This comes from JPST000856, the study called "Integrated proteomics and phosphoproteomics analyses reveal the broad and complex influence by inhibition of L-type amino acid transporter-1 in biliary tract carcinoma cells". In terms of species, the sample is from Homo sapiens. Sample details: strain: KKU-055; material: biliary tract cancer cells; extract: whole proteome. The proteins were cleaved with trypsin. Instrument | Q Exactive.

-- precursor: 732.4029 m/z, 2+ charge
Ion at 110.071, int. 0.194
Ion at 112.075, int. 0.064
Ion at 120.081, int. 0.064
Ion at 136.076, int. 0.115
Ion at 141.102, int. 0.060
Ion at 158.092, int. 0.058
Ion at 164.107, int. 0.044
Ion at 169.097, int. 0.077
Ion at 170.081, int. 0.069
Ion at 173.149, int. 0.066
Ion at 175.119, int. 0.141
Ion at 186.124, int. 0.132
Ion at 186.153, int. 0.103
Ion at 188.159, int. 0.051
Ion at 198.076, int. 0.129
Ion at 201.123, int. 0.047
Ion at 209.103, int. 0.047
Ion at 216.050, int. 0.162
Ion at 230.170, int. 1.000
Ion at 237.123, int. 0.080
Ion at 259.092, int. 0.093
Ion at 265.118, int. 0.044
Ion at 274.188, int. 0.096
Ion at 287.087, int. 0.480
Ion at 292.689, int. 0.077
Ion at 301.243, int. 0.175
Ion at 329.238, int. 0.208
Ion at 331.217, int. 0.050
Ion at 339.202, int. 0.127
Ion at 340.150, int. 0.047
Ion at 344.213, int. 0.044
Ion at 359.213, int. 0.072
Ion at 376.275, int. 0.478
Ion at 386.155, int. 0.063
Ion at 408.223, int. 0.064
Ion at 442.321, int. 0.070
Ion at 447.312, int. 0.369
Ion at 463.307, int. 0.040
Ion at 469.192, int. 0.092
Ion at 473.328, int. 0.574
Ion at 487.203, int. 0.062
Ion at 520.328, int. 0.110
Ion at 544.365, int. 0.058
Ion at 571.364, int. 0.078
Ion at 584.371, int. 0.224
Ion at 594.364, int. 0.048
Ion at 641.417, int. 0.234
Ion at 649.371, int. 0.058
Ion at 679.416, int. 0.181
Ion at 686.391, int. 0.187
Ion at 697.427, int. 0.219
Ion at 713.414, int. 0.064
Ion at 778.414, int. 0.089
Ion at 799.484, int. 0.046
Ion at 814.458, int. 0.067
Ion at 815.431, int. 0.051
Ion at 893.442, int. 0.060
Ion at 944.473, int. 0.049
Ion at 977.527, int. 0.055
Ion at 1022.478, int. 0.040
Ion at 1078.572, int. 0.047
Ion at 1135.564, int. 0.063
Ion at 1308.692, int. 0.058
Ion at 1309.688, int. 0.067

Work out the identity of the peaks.
376.28 → y1 +K[TMT6plex]
463.31 → y2 +S
520.33 → y3 +G
649.37 → y4 +E
778.41 → y5 +E
893.44 → y6 +D
1022.48 → y7 +E
1135.56 → y8 +L
329.24 → b1 +[TMT6plex]-V
442.32 → b2 +L
571.36 → b3 +E
686.39 → b4 +D
815.43 → b5 +E
944.47 → b6 +E
301.24 → a1
487.20 → internal-LEDE
230.17 → whole tag

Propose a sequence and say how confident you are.
[TMT6plex]-VLEDEEGSK[TMT6plex]
Confidence: 99%

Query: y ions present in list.
y1, y2, y3, y4, y5, y6, y7 and y8.

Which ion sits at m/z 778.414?
The signal at m/z 778.414 is annotated y5: the last 5 residues (EEGSK), charge 1+.